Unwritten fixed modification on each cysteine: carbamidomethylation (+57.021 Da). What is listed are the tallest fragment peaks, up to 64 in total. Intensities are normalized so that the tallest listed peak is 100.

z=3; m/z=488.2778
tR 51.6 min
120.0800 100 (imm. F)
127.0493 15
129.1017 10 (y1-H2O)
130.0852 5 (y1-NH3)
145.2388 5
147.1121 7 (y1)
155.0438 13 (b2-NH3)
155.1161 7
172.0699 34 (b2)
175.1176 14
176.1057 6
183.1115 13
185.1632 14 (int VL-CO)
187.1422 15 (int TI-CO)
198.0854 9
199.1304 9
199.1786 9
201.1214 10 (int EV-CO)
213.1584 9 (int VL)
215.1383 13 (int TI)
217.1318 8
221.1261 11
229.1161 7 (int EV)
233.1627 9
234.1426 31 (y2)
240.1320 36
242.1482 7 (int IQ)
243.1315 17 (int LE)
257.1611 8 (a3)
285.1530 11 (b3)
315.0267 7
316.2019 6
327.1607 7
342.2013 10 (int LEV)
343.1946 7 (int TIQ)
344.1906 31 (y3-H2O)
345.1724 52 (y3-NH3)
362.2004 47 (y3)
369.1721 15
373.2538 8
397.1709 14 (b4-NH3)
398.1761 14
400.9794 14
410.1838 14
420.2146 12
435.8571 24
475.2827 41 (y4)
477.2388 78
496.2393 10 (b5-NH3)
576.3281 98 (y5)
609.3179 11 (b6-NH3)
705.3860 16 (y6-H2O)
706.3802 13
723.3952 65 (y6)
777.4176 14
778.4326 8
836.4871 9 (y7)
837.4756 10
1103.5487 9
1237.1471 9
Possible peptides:
1) GNLEVLLFTIQSK via the M+1 peak, probability 90%
Theoretical neutral mass: 1460.8239 Da; Share of listed intensity explained: 64%; Residues the ladder does not order: G1-N2, E4-L6

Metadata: The biological material was derived from Homo sapiens. Protease: trypsin. Fragment ions were generated by HCD.